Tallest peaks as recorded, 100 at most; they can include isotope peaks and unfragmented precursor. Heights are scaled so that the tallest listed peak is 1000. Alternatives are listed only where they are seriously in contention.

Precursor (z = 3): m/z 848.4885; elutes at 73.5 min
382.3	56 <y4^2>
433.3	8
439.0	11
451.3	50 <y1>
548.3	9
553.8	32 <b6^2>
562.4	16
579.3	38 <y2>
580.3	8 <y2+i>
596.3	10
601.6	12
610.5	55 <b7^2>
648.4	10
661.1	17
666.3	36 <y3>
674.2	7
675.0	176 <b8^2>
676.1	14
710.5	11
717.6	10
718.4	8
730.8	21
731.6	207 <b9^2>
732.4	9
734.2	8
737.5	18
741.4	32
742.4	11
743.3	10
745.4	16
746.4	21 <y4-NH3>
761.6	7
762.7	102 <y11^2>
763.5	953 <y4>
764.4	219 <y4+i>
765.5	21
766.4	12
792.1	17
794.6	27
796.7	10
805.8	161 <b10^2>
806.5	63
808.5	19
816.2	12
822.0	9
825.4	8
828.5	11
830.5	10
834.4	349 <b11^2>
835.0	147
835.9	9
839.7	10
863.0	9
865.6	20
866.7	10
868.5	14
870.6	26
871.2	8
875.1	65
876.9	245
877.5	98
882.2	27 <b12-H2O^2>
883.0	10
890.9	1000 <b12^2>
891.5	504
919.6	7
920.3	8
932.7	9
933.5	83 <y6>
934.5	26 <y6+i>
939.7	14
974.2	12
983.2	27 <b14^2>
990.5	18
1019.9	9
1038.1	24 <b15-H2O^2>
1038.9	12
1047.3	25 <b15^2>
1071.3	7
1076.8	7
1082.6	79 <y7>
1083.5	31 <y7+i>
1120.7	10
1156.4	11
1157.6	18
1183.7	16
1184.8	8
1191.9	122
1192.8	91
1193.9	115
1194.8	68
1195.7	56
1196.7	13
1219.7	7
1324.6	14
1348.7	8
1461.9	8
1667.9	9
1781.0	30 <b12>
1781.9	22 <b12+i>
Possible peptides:
#1 [+304.2071]-K[+304.2071]AGPGSLELC[+45.9877]GLPSQK[+304.2071]	99%
Mods: a TMTpro tag on the N-terminus, a TMTpro tag on K1, methylthio (MMTS) blocking on C10 and a TMTpro tag on K16; Calculated monoisotopic mass: 2542.4433 Da; Mass error: +0.2 ppm; Bonds covered: 11 of 15; From protein: Ribosomal RNA processing protein 1 homolog B (RRP1B, Q14684); Neutral mass: 2542.444 Da; Order not shown by the fragments: K1-G5

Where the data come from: Species sampled: Homo sapiens. The study used BioID proximity labelling to identify proteins near the receptor tyrosine kinase ALK in neuroblastoma cells. Cells expressing inducible ALK-BirA* fusions were stimulated with ALKAL ligands with or without the ALK inhibitor lorlatinib. Biotinylated proteins were pulled down and quantified by TMT multiplexing. The sample: strain: neuroblastoma cell line expressing inducible ALK-BirA*; material: cells; extract: streptavidin pull-down of biotinylated proteins. Enzyme: trypsin. MS instrument: Orbitrap Fusion Lumos | fragmentation: CID. The fragment scans are low resolution (about ±0.5 m/z).